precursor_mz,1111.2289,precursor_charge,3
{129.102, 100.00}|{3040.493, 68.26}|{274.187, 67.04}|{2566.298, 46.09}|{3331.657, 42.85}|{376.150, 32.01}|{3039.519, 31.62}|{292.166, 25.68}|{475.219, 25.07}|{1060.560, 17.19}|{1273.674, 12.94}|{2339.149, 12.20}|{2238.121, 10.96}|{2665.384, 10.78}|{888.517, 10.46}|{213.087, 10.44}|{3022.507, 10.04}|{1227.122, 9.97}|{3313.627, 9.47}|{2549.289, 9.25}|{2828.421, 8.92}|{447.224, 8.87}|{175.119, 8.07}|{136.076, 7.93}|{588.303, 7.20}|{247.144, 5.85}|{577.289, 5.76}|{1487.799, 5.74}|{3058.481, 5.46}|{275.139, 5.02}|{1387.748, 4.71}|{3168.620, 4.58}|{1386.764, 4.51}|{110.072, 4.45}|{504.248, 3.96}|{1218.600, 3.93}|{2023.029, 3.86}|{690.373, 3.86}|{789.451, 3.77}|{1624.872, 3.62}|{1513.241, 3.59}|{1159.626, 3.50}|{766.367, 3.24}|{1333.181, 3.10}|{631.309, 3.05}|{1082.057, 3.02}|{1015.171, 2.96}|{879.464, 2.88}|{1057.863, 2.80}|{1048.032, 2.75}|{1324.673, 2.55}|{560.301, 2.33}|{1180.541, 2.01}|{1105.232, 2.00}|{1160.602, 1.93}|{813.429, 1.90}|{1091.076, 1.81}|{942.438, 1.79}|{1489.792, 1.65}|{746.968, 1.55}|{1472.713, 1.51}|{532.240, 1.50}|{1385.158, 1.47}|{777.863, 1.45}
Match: YKPDYVINTGSAGGFHHTLNVGDVVISTDVR
Posterior probability: 0.99
Other candidates: none close
PTMs: none
Formula: C148H227N41O47
Error: +0.5 ppm
Share of listed intensity explained: 73%
Backbone bonds with an ion: 22 of 30
From protein: 5'-methylthioadenosine/S-adenosylhomocysteine nucleosidase (mtnN, O32028)
Ions assigned: 175.119 [y1+] | 274.187 [y2+] | 577.289 [y5+] | 690.373 [y6+] | 789.451 [y7+] | 888.517 [y8+] | 1060.560 [y10+] | 1159.626 [y11+] | 1273.674 [y12+] | 1386.764 [y13+] | 1487.799 [y14+] | 1624.872 [y15+] | 2023.029 [y19+] | 1091.076 [y21++] | 2238.121 [y22+] | 2339.149 [y23+] | 1227.122 [y24++] | 2566.298 [y25+] | 2665.384 [y26+] | 1333.181 [y26++] | 2828.421 [y27+] | 3040.493 [y29+] | 3168.620 [y30+] | 292.166 [b2+] | 504.248 [b4+] | 766.367 [b6+] | 879.464 [b7+] | 3058.481 [b29+] | 1082.057 [y21-H2O++] | 1218.600 [y24-NH3++] | 2549.289 [y25-NH3+] | 1324.673 [y26-NH3++] | 3022.507 [y29-H2O+] | 275.139 [b2-NH3+] | 1105.232 [precursor-H2O+++] | 3331.657 [precursor+] | 213.087 [internal PD] | 376.150 [internal PDY] | 475.219 [internal PDYV] | 588.303 [internal PDYVI] | 110.072 [H immonium] | 136.076 [Y immonium]

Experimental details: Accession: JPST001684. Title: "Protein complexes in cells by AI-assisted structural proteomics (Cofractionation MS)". Sample: Bacillus subtilis subsp. subtilis str. 168. Sample details: strain: 168. The digesting enzyme was trypsin. MS used: Q Exactive.